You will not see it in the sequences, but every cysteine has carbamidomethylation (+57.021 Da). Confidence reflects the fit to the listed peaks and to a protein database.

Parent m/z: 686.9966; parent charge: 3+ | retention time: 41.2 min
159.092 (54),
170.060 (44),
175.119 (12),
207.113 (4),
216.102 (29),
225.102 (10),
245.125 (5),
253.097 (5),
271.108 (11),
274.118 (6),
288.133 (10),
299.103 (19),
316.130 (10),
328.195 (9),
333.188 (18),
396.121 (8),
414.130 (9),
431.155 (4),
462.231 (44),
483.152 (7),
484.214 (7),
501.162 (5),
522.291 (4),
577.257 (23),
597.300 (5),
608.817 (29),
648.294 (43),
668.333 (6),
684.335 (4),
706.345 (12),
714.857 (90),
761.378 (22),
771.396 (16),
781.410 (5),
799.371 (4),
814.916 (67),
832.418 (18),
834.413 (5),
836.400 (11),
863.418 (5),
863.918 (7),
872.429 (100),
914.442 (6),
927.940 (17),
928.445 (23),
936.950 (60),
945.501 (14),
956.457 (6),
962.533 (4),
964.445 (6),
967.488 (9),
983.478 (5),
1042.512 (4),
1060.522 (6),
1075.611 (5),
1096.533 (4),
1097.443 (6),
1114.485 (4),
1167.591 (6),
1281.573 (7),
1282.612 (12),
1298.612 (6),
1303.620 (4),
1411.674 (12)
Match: WEDSLPDRDLALADEASR [0.99]
Elemental formula: C87H135N25O33
Monoisotopic mass: 2057.9654 Da
Explained intensity: 75%
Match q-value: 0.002
Protein match: NAD-dependent protein deacylase sirtuin-6 (SIRT6, Q8N6T7)
Protein positions: 188-205
Residues whose order the peaks leave open: P6-D7, A16-S17
Fragment assignments: 175.119 = y1 | 333.188 = y3 | 462.231 = y4 | 577.257 = y5 | 648.294 = y6 | 761.378 = y7 | 832.418 = y8 | 945.501 = y9 | 1060.522 = y10 | 608.817 = y11²⁺ | 714.857 = y13²⁺ | 771.396 = y14²⁺ | 814.916 = y15²⁺ | 872.429 = y16²⁺ | 936.950 = y17²⁺ | 316.130 = b2 | 431.155 = b3 | 1114.485 = b9 | 1298.612 = b11 | 1411.674 = b12 | 706.345 = b12²⁺ | 799.371 = b14²⁺ | 245.125 = y2-NH3 | 1042.512 = y10-H2O | 863.418 = y16-H2O²⁺ | 863.918 = y16-NH3²⁺ | 927.940 = y17-H2O²⁺ | 928.445 = y17-NH3²⁺ | 1097.443 = b9-NH3 | 1281.573 = b11-NH3 | 288.133 = a2 | 484.214 = int(PDRD) | 597.300 = int(PDRDL) | 668.333 = int(PDRDLA) | 159.092 = imm. W

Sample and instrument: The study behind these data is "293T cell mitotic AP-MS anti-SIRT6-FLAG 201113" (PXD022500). The origin of the sample is Homo sapiens. The sample: strain: HEK293T; material: cells; treatment: paclitaxel (mitotic arrest); time: mitosis; medium: DMEM with 10% fetal bovine serum; extract: anti-FLAG immunoprecipitation, in-gel digest. Enzyme: trypsin. Fragmentation was carried out by HCD, with Q Exactive HF as the instrument.